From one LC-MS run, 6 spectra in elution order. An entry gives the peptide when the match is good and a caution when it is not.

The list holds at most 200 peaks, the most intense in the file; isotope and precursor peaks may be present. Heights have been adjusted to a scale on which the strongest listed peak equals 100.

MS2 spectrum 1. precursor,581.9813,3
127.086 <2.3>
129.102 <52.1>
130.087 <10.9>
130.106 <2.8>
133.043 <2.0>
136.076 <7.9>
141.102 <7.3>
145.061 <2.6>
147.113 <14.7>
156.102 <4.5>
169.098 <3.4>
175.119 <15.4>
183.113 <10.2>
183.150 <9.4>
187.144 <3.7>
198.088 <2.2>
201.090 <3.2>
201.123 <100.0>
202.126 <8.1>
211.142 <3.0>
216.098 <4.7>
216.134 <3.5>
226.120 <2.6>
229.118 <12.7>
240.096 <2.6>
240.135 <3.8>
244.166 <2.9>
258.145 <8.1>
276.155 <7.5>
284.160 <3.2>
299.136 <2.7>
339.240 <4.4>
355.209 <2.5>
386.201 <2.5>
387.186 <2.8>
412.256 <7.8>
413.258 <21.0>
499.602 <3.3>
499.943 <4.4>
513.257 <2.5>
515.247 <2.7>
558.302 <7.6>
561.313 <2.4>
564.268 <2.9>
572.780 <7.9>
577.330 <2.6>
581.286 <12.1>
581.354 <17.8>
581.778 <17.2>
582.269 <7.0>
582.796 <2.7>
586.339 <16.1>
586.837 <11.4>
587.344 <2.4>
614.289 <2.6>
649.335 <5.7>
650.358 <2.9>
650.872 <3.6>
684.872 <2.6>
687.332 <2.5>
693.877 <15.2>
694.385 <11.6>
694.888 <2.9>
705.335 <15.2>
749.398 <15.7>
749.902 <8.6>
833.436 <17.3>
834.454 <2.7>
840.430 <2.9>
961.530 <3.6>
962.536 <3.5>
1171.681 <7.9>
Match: DIQSGAPLKKAETQEK with an M+1 precursor - confident
Modifications: none; Backbone bonds with an ion: 9 of 15; Organism: Dreissena polymorpha
Peak assignments: 129.102 [y1-H2O], 130.087 [y1-NH3], 130.106 [y1-H2O isotope], 141.102 [int(AP-CO)], 145.061 [int(SG)], 147.113 [y1], 169.098 [int(AP)], 183.150 [int(PL-CO)], 198.088 [int(QS-H2O)], 201.123 [a2], 202.126 [a2 isotope], 211.142 [int(PL)], 216.098 [int(QS)], 226.120 [int(GAP)], 229.118 [b2], 258.145 [y2-H2O], 276.155 [y2], 339.240 [int(PLK)], 386.201 [y3-H2O], 387.186 [y3-NH3], 577.330 [y10-H2O^2+], 586.339 [y10^2+], 586.837 [y10^2+ isotope], 587.344 [y10^2+ 2nd isotope], 650.358 [y12^2+], 684.872 [y13-H2O^2+], 687.332 [y6-H2O], 693.877 [y13^2+], 694.385 [y13^2+ isotope], 694.888 [y13^2+ 2nd isotope], 705.335 [y6], 749.398 [y14-NH3^2+], 749.902 [y14-NH3^2+ isotope], 833.436 [y7], 961.530 [y8], 962.536 [y8 isotope], 1171.681 [y10]

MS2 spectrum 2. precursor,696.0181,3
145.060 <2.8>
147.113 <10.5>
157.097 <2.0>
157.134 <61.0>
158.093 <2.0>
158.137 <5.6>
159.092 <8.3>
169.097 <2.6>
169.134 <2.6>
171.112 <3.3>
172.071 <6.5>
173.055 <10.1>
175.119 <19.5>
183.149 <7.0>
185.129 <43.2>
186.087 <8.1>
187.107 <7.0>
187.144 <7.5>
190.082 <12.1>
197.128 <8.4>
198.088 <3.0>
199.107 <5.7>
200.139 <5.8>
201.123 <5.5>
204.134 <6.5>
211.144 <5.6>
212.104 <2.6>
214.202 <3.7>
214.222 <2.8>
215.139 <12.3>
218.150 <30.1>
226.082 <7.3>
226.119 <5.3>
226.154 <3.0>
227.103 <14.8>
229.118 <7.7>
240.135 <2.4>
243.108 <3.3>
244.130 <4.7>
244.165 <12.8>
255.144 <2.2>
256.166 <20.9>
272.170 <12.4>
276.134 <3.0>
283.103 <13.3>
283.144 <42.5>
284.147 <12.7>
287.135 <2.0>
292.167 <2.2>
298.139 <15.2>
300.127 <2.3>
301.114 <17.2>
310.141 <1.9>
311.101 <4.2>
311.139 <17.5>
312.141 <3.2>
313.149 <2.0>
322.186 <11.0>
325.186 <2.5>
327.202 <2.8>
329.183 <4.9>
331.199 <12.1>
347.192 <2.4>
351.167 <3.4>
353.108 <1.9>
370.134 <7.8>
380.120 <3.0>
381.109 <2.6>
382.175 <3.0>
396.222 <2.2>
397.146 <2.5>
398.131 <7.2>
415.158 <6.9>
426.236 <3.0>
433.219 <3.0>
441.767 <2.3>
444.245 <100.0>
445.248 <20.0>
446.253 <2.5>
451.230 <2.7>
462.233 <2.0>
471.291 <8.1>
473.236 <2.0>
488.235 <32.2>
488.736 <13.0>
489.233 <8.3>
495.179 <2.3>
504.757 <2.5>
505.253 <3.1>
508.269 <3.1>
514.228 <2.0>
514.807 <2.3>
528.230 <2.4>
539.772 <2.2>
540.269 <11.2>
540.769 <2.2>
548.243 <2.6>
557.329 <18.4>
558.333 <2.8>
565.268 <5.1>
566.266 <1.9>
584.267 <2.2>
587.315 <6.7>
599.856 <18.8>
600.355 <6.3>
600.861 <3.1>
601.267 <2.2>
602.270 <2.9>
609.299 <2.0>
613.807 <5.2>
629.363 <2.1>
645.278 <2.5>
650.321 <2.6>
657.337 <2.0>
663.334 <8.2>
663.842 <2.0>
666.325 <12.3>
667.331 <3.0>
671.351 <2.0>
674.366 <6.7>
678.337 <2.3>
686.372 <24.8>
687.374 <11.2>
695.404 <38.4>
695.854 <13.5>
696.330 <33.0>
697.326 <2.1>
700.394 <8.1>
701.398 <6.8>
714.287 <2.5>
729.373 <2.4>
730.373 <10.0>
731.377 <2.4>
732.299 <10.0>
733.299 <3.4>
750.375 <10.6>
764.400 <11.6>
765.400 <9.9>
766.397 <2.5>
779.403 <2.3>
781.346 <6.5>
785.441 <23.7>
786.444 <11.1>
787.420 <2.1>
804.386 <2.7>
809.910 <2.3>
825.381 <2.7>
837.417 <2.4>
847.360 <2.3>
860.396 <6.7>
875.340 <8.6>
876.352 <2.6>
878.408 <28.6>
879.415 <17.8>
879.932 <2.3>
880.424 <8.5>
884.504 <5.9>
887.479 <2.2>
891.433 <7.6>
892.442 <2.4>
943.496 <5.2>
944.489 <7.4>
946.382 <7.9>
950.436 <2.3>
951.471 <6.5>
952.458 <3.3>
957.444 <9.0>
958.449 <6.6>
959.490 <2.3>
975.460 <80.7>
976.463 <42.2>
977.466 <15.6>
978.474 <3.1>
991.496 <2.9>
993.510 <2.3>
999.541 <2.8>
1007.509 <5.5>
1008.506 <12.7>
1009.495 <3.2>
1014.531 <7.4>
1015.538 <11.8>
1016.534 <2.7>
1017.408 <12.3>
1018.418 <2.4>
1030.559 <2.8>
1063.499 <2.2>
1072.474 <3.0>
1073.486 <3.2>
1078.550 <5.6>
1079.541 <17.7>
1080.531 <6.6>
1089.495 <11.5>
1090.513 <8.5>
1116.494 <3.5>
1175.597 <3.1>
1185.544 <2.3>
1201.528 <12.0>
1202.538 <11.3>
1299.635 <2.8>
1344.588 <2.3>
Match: ALAASDKENGEDVVEIPEAK with an M+1 precursor - confident
Modifications: none; Backbone bonds with an ion: 15 of 19; Organism: Dreissena polymorpha
Peak assignments: 147.113 [y1], 157.134 [a2], 158.137 [a2 isotope], 185.129 [b2], 200.139 [y2-H2O], 201.123 [y2-NH3], 218.150 [y2], 256.166 [b3], 283.103 [int(ENG-H2O)], 298.139 [int(PEA)], 301.114 [int(ENG)], 327.202 [b4], 329.183 [b7^2+], 347.192 [y3], 396.222 [b5-H2O], 426.236 [y4-H2O], 444.245 [y4], 445.248 [y4 isotope], 446.253 [y4 2nd isotope], 557.329 [y5], 558.333 [y5 isotope], 601.267 [b12^2+], 650.321 [y12^2+], 686.372 [y6], 687.374 [y6 isotope], 785.441 [y7], 786.444 [y7 isotope], 884.504 [y8], 999.541 [y9], 1007.509 [y19^2+], 1201.528 [b12], 1202.538 [b12 isotope], 1299.635 [y12]

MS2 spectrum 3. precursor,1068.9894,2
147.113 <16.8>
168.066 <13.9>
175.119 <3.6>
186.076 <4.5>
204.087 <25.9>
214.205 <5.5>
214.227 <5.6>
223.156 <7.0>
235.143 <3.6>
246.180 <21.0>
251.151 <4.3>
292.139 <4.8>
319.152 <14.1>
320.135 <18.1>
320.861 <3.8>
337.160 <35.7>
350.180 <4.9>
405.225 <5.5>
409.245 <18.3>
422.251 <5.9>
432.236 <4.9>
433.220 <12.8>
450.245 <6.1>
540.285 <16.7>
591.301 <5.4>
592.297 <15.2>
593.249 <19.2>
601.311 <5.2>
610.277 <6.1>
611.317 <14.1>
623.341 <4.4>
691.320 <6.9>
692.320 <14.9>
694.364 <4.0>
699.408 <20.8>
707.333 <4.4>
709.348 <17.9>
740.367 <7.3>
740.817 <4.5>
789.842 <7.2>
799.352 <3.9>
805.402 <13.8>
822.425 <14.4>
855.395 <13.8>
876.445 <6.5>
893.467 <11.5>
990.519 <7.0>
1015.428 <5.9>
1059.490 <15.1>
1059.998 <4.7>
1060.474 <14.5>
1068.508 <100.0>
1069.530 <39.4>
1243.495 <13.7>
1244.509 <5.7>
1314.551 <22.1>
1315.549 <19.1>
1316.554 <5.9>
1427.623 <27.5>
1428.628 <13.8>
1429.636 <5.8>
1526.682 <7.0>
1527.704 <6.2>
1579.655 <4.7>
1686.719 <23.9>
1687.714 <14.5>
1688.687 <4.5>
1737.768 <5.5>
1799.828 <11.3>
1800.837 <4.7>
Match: QAHLC(cam)VLANNC(cam)DEAMYVK with an M+1 precursor - confident
Modifications: carbamidomethylation on C5 and carbamidomethylation on C11; Backbone bonds with an ion: 14 of 17; Organism: Dreissena polymorpha
Peak assignments: 147.113 [y1], 223.156 [int(HL-CO)], 246.180 [y2], 251.151 [int(HL)], 319.152 [b3-H2O], 320.135 [b3-NH3], 337.160 [b3], 409.245 [y3], 422.251 [a4], 432.236 [b4-H2O], 433.220 [b4-NH3], 450.245 [b4], 540.285 [y4], 593.249 [b5-NH3], 610.277 [b5], 611.317 [y5], 692.320 [b6-NH3], 709.348 [b6], 740.367 [y6], 789.842 [b14-H2O^2+], 805.402 [b7-NH3], 822.425 [b7], 855.395 [y7], 876.445 [b8-NH3], 893.467 [b8], 1015.428 [y8], 1059.490 [parent-H2O^2+], 1059.998 [parent-H2O^2+ isotope], 1243.495 [y10], 1244.509 [y10 isotope], 1314.551 [y11], 1315.549 [y11 isotope], 1316.554 [y11 2nd isotope], 1427.623 [y12], 1428.628 [y12 isotope], 1429.636 [y12 2nd isotope], 1526.682 [y13], 1579.655 [b14-NH3], 1686.719 [y14], 1687.714 [y14 isotope], 1799.828 [y15], 1800.837 [y15 isotope]

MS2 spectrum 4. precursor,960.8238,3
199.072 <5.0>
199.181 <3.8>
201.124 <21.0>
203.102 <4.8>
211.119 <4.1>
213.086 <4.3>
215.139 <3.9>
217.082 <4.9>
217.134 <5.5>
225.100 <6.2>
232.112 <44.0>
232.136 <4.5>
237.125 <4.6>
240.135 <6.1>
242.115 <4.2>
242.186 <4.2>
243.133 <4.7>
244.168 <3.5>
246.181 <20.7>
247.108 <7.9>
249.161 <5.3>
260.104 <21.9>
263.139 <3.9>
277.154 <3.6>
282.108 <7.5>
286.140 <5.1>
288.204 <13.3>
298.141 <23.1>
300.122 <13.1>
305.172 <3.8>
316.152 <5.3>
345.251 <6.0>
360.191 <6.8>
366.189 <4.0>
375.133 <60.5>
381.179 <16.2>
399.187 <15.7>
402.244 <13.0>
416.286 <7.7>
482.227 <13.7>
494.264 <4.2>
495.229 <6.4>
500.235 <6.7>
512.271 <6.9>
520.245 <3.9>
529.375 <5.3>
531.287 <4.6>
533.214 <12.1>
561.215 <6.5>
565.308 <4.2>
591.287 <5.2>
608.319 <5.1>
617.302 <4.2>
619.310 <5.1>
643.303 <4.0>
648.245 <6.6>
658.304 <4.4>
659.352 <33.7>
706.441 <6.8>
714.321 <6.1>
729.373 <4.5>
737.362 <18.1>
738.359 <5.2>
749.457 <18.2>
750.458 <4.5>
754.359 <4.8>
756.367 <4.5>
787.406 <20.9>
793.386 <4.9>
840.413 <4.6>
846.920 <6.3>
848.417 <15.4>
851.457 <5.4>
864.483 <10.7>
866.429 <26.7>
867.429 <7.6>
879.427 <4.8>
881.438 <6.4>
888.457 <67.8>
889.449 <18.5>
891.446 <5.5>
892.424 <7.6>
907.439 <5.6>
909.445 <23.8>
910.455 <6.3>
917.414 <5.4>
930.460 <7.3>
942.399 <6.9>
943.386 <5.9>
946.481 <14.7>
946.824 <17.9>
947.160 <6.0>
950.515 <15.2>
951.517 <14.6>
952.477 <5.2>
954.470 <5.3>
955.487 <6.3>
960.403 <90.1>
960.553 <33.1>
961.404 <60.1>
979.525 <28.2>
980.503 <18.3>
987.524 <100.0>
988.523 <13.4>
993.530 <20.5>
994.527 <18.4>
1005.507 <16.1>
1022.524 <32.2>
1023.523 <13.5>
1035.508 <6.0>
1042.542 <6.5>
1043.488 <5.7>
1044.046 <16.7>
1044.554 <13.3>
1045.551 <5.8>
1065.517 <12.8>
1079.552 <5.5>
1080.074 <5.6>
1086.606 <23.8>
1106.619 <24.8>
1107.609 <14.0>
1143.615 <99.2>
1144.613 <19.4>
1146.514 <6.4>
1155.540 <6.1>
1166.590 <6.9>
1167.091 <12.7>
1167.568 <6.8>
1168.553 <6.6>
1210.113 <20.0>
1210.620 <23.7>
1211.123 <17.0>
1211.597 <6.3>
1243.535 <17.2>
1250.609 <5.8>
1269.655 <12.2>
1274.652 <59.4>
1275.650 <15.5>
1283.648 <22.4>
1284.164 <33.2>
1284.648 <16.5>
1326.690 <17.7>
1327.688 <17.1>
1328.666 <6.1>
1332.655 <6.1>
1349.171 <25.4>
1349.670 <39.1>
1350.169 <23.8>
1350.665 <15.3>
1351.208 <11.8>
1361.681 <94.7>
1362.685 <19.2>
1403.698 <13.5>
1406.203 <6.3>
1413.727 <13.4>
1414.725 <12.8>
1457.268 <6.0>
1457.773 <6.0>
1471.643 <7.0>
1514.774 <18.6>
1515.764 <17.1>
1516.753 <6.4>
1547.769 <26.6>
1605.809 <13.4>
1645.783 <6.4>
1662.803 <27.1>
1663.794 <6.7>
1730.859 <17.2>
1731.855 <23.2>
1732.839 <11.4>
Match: HGK(carb)EIETAIKSETSGYLEDGYLAVVK - likely; alternatively (carb)-HGKEIETAIKSETSGYLEDGYLAVVK - unlikely
Too few site-determining ions to place the modification firmly.
Organism: Dreissena polymorpha
Peak assignments, taking the likeliest candidate: 246.181 [y2], 345.251 [y3], 366.189 [b3], 416.286 [y4], 495.229 [b4], 529.375 [y5], 591.287 [b5-NH3], 608.319 [b5], 737.362 [b6], 738.359 [b6 isotope], 749.457 [y7], 750.458 [y7 isotope], 864.483 [y8], 879.427 [b16-NH3^2+], 891.446 [b8-H2O], 892.424 [b8-NH3], 909.445 [b8], 910.455 [b8 isotope], 993.530 [y9], 994.527 [a9], 1005.507 [b9-NH3], 1022.524 [b9], 1023.523 [b9 isotope], 1106.619 [y10], 1167.568 [b21-H2O^2+], 1269.655 [y11], 1326.690 [y12], 1327.688 [y12 isotope], 1413.727 [y13], 1414.725 [y13 isotope], 1514.774 [y14], 1730.859 [y16], 1731.855 [y16 isotope]

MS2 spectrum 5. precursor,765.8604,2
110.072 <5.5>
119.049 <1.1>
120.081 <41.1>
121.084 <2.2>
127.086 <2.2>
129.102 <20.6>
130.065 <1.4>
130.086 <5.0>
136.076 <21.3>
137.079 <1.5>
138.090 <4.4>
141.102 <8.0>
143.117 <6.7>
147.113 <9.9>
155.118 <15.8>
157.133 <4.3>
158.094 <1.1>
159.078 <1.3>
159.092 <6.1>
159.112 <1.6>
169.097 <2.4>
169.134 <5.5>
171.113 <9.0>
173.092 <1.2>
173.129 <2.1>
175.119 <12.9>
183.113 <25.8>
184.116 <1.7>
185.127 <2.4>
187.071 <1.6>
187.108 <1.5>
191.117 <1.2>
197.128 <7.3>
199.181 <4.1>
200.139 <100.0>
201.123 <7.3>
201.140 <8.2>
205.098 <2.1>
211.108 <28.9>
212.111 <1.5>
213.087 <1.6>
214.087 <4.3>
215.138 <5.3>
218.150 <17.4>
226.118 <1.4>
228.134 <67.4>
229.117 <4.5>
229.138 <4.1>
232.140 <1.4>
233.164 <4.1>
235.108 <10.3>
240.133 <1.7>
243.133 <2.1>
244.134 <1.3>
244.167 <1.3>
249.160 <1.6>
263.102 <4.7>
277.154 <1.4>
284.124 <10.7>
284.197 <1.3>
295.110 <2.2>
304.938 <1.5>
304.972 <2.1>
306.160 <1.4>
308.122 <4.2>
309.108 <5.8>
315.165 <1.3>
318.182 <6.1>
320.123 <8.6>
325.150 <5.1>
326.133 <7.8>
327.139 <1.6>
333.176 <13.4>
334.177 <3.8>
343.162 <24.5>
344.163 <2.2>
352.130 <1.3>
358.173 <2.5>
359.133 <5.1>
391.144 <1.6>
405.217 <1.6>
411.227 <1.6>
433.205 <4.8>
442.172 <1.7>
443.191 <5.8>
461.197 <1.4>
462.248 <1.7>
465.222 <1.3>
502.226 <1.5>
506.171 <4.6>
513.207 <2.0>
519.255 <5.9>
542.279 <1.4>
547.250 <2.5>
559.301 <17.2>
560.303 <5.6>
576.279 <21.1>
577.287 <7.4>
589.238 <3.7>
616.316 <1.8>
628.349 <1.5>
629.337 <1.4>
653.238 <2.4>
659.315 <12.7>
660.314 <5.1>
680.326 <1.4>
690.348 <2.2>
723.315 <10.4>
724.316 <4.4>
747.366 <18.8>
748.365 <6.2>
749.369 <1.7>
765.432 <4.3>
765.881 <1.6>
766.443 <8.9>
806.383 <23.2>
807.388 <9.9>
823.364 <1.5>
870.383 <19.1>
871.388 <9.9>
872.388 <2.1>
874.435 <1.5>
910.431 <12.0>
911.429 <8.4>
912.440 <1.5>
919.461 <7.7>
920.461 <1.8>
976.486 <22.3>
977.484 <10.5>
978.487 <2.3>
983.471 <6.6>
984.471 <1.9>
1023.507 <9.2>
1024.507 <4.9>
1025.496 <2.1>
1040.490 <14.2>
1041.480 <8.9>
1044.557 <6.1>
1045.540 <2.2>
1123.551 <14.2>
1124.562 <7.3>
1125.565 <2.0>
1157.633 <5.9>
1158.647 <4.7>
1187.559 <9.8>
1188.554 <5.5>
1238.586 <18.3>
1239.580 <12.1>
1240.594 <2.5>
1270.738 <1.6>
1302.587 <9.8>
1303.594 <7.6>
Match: NLDFGLFM(ox)GWDAK with an M+1 precursor - confident
Modifications: oxidation on M8; Backbone bonds with an ion: 11 of 12; Organism: Dreissena polymorpha
Peak assignments: 120.081 [imm. F], 121.084 [imm. F isotope], 129.102 [y1-H2O], 130.086 [y1-NH3], 143.117 [int(GL-CO)], 147.113 [y1], 159.078 [int(DA-CO)], 159.092 [imm. W], 171.113 [int(GL)], 187.071 [int(DA)], 200.139 [a2], 201.123 [y2-NH3], 201.140 [a2 isotope], 205.098 [int(FG)], 211.108 [b2-NH3], 212.111 [b2-NH3 isotope], 218.150 [y2], 228.134 [b2], 229.117 [int(LD)], 229.138 [b2 isotope], 235.108 [int(DF-CO)], 263.102 [int(DF)], 295.110 [int(FM(ox))], 315.165 [a3], 318.182 [int(FGL)], 320.123 [int(DFG)], 325.150 [b3-H2O], 326.133 [b3-NH3], 327.139 [b3-NH3 isotope], 333.176 [y3], 334.177 [y3 isotope], 343.162 [b3], 344.163 [b3 isotope], 352.130 [int(FM(ox)G)], 359.133 [int(GWD)], 391.144 [int(M(ox)GW)], 433.205 [int(LDFG)], 502.226 [y4-NH3], 506.171 [int(M(ox)GWD)], 519.255 [y4], 547.250 [b5], 576.279 [y5], 577.287 [y5 isotope], 659.315 [y6-CH4SO], 660.314 [y6-CH4SO isotope], 723.315 [y6], 724.316 [y6 isotope], 806.383 [y7-CH4SO], 807.388 [y7-CH4SO isotope], 870.383 [y7], 871.388 [y7 isotope], 872.388 [y7 2nd isotope], 976.486 [y9-CH4SO], 977.484 [y9-CH4SO isotope], 978.487 [y9-CH4SO 2nd isotope], 983.471 [y8], 984.471 [y8 isotope], 1040.490 [y9], 1187.559 [y10], 1188.554 [y10 isotope], 1238.586 [y11-CH4SO], 1239.580 [y11-CH4SO isotope], 1240.594 [y11-CH4SO 2nd isotope], 1302.587 [y11], 1303.594 [y11 isotope]

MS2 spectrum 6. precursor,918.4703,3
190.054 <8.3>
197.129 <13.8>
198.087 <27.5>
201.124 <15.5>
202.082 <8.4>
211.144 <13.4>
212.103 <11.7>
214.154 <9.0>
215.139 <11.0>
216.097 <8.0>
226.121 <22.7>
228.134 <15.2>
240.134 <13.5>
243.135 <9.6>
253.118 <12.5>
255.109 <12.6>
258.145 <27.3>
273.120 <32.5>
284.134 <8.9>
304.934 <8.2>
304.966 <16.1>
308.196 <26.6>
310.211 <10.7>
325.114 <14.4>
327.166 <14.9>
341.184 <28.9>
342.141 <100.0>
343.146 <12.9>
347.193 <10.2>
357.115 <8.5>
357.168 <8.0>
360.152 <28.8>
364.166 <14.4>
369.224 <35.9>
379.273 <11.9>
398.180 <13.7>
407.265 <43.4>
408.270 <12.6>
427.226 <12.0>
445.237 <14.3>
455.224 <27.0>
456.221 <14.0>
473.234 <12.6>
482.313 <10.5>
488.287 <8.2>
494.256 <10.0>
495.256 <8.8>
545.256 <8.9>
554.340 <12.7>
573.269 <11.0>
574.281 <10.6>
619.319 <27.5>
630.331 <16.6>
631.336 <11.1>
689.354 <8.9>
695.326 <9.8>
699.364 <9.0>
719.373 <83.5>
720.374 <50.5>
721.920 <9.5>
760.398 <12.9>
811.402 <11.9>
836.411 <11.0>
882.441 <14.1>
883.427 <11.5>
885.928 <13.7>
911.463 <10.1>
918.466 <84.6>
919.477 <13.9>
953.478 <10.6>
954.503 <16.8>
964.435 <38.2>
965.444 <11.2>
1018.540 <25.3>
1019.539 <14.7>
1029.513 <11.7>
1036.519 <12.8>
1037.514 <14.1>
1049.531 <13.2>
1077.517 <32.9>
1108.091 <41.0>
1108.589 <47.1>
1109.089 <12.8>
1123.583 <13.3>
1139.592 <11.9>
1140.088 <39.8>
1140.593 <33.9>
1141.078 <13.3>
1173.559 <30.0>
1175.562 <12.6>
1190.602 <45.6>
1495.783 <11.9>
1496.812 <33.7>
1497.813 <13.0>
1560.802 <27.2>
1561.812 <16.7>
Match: SGQSIPPIVFLQ(deam)VFHM(ox)AYPQFAEK with an M+2 precursor - likely; alternatively SGQSIPPIVFLQVFHM(ox)AYPQFAEK with an M+3 precursor - unlikely
The extra dalton could be deamidation or an isotope peak.
Organism: Dreissena polymorpha
Peak assignments, taking the likeliest candidate: 255.109 [b3-H2O], 258.145 [y2-H2O], 273.120 [b3], 308.196 [int(IPP)], 310.211 [int(PIV)], 342.141 [b4-H2O], 343.146 [b4-H2O isotope], 347.193 [y3], 360.152 [b4], 407.265 [int(PPIV)], 408.270 [int(PPIV) isotope], 455.224 [b5-H2O], 473.234 [b5], 494.256 [y4], 573.269 [int(PQFAE)], 719.373 [y6], 720.374 [y6 isotope], 882.441 [y7], 953.478 [y8], 1108.091 [y19-CH4SO^2+], 1108.589 [y19-CH4SO^2+ isotope], 1109.089 [y19-CH4SO^2+ 2nd isotope], 1140.088 [y19^2+], 1140.593 [y19^2+ isotope], 1496.812 [b14-H2O], 1497.813 [b14-H2O isotope]

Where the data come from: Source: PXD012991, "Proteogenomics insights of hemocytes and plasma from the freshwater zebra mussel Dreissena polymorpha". Sample species: Dreissena polymorpha. The protease used was trypsin. Mass spectrometer used: Q Exactive.